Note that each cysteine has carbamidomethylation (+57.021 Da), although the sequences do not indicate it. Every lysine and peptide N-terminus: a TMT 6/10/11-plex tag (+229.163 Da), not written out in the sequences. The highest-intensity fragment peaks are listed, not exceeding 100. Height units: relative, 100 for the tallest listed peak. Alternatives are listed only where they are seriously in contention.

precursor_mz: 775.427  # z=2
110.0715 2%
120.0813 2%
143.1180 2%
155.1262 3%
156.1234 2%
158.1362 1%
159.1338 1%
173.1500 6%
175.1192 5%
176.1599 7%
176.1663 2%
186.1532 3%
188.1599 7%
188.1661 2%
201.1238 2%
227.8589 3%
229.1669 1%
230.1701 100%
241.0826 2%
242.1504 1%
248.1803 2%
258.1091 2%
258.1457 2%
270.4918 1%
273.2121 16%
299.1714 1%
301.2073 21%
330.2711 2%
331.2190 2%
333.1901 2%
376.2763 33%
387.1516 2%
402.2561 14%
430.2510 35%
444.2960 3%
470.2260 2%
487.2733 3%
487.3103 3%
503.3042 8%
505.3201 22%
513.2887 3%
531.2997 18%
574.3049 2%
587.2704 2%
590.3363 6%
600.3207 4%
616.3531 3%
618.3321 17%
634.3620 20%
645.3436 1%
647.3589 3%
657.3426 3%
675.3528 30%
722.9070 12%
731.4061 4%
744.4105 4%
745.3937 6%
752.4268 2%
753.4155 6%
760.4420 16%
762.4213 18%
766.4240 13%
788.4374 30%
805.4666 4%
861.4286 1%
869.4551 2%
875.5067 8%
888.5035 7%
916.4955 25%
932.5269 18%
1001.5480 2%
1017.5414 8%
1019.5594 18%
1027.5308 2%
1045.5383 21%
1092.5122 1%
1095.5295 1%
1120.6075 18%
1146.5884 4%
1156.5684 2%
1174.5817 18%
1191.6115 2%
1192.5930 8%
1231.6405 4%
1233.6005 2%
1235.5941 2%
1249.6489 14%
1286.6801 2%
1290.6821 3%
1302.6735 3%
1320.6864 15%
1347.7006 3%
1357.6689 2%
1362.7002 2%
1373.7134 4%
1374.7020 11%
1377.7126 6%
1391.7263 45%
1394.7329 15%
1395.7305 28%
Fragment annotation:
376.2763  y1
505.3201  y2
634.3620  y3
762.4213  y4
875.5067  y5
932.5269  y6
1019.5594  y7
1120.6075  y8
1249.6489  y9
301.2073  b1
430.2510  b2
531.2997  b3
618.3321  b4
675.3528  b5
788.4374  b6
916.4955  b7
1045.5383  b8
1174.5817  b9
487.3103  y2-H2O
616.3531  y3-H2O
744.4105  y4-H2O
745.3937  y4-NH3
1001.5480  y7-H2O
1231.6405  y9-H2O
513.2887  b3-H2O
600.3207  b4-H2O
657.3426  b5-H2O
1027.5308  b8-H2O
1156.5684  b9-H2O
273.2121  a1
402.2561  a2
503.3042  a3
590.3363  a4
647.3589  a5
760.4420  a6
888.5035  a7
1017.5414  a8
1146.5884  a9
766.4240  prec-H2O²⁺
242.1504  LQ internal
258.1091  QE internal
258.1457  SGL internal
299.1714  GLQ internal
387.1516  QEE internal
230.1701  whole tag
Best match: AETSGLQEEK [very high, 99%]
Share of listed intensity explained: 71% | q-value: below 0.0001

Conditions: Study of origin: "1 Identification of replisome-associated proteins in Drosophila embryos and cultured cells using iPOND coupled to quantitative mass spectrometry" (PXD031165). Material from Drosophila melanogaster was analysed. The sample: extract: iPOND streptavidin pull-down of EdU-labelled nascent chromatin; multiplexed conditions: EdU pulse and thymidine chase replicates. The digestion used trypsin. Fragmentation mode: HCD.